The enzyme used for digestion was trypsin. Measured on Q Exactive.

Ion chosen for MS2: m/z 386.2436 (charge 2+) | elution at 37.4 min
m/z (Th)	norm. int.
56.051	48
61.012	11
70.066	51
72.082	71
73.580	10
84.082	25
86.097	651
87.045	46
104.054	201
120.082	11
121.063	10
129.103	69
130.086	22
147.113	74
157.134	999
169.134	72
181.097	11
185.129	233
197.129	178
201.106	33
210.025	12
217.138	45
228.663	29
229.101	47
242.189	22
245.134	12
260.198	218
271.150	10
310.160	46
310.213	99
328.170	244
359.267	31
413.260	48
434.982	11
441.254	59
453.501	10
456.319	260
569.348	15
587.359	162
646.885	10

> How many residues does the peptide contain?
It has 7 residues.

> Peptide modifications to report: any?
No, none to report.

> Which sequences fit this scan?
AIMPVIK 99%

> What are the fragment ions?
147.113 = y1; 260.198 = y2; 359.267 = y3; 456.319 = y4; 228.663 = y4(2+); 587.359 = y5; 185.129 = b2; 129.103 = y1-18; 130.086 = y1-17; 242.189 = y2-18; 157.134 = a2; 169.134 = int PV-28; 197.129 = int PV; 201.106 = int MP-28; 217.138 = int IM-28; 229.101 = int MP; 245.134 = int IM; 310.213 = int PVI; 328.170 = int MPV; 441.254 = int IMPV; 70.066 = imm(P); 72.082 = imm(V); 84.082 = imm(K-17); 86.097 = imm(L/I); 104.054 = imm(M)

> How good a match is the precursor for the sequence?
The theoretical value, m/z 386.2435, yields a relative error of +0.3 ppm.

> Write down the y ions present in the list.
y1, y2, y3, y4 and y5.

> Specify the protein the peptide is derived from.
ATP-dependent RNA helicase eIF4A (FUG_LOCUS477295, A0A2H3FMM2, Gibberella zeae), residues 53 to 59.